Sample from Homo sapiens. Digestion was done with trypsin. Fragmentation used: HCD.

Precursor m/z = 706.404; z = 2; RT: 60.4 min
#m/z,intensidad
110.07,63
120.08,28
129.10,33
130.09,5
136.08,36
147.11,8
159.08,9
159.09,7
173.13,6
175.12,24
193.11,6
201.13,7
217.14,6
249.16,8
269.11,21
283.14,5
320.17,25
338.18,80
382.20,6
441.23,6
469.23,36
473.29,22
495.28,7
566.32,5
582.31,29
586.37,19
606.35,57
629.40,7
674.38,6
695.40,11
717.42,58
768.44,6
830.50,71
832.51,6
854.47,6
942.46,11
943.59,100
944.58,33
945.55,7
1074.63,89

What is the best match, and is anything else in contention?
SLHMLLMLALNR, 0.99

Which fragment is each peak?
- immonium H, 110.07
- a2, 173.13
- y1, 175.12
- b2, 201.13
- internal HM, 269.11
- b3-H2O, 320.17
- b3, 338.18
- internal LHM, 382.20
- a4, 441.23
- b4, 469.23
- y4, 473.29
- internal LHML, 495.28
- b5, 582.31
- y5, 586.37
- y10++, 606.35
- b6, 695.40
- y6, 717.42
- y7, 830.50
- y8, 943.59
- y9, 1074.63

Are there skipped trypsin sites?
None.

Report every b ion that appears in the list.
b2, b3, b4, b5 and b6.

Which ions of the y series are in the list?
y1, y4, y5, y6, y7, y8, y9 and y10.